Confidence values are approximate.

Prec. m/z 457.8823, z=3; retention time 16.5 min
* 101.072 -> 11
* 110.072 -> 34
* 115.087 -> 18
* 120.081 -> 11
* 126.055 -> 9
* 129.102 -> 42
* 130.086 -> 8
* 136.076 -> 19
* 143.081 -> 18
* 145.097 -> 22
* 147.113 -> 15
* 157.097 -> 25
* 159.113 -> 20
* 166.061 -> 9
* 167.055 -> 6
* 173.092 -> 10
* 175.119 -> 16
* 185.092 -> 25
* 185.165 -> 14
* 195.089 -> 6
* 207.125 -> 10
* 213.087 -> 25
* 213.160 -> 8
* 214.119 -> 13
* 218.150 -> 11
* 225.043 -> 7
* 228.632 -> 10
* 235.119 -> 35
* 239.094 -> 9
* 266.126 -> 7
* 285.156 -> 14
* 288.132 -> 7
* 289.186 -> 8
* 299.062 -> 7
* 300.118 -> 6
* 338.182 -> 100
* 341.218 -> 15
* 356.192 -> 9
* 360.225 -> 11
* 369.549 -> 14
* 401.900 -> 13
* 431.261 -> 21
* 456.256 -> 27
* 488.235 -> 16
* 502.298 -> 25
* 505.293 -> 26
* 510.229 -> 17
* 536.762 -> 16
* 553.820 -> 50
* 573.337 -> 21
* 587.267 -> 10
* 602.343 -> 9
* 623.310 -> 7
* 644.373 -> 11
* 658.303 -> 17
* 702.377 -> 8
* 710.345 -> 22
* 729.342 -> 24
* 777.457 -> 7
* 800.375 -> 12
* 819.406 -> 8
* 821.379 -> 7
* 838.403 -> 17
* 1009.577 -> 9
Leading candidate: SPDPHQSLGDYR
Estimated confidence: 0.99
Competing matches: -
Modified residues: none
Elemental formula: C58H86N18O21
Theoretical neutral mass: 1370.6215 Da
Backbone bonds with an ion: 9 of 11
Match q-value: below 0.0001
Protein match: AAA+ ATPase domain-containing protein (CHLRE_14g627576v5, A0A2K3CYE9)
Organism: Chlamydomonas reinhardtii
Precursor neutral mass: 1370.625 Da
Order taken from the database: S1-P2, G9-D10
Fragment annotation:
| m/z | ion |
|---|---|
| 101.072 | Q immonium |
| 110.072 | H immonium |
| 136.076 | Y immonium |
| 157.097 | a2 |
| 175.119 | y1 |
| 185.092 | b2 |
| 300.118 | b3 |
| 338.182 | y2 |
| 488.235 | y8^2 |
| 510.229 | y4 |
| 536.762 | y9^2 |
| 623.310 | y5 |
| 710.345 | y6 |
| 821.379 | y7-NH3 |
| 838.403 | y7 |

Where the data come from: organism=Chlamydomonas reinhardtii. Experimental condition: strain: 21gr (CC-1690, mt+); genotype: wild type; material: cilia. enzyme=trypsin. Note that the data were acquired on Q Exactive HF with HCD fragmentation.